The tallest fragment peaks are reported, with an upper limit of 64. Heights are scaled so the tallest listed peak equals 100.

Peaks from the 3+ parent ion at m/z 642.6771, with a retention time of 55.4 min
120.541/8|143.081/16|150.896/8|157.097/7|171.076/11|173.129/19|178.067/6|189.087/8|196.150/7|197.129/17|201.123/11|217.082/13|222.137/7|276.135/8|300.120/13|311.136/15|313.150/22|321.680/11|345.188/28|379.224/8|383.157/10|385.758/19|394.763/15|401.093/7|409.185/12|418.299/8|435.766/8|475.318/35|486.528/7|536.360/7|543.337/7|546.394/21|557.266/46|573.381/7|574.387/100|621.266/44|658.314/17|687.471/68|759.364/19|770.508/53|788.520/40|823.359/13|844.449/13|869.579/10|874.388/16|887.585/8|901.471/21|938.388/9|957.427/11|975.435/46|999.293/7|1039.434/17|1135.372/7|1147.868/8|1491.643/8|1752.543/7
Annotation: 409.185 y3; 621.266 y5; 311.136 y5^2+; 823.359 y7; 938.388 y8; 1039.434 y9; 418.299 b1; 475.318 b2; 574.387 b3; 687.471 b4; 788.520 b5; 887.585 b6; 345.188 y3-CH4SO; 557.266 y5-CH4SO; 658.314 y6-CH4SO; 759.364 y7-CH4SO; 874.388 y8-CH4SO; 975.435 y9-CH4SO; 770.508 b5-H2O; 869.579 b6-H2O; 546.394 a3; 157.097 int GV; 173.129 int TV-CO; 189.087 int TD-CO; 201.123 int TV; 217.082 int TD; 300.120 int PDS
Possible peptides:
* (+304.21)-LGVLTVTDTTPDSM(+15.99)R: confident
Mods: a TMTpro tag on the N-terminus and oxidation on M14
Formula: C75[13C]7H141N19[15N]2O29S
Theoretical neutral mass: 1925.0100 Da
Share of listed intensity explained: 70%
Cleavages seen: 10 of 14
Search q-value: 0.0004

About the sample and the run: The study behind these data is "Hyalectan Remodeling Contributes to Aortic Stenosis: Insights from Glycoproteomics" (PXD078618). Origin (species): Homo sapiens. enzyme=trypsin. Spectra were acquired by HCD fragmentation; the instrument was Orbitrap Ascend.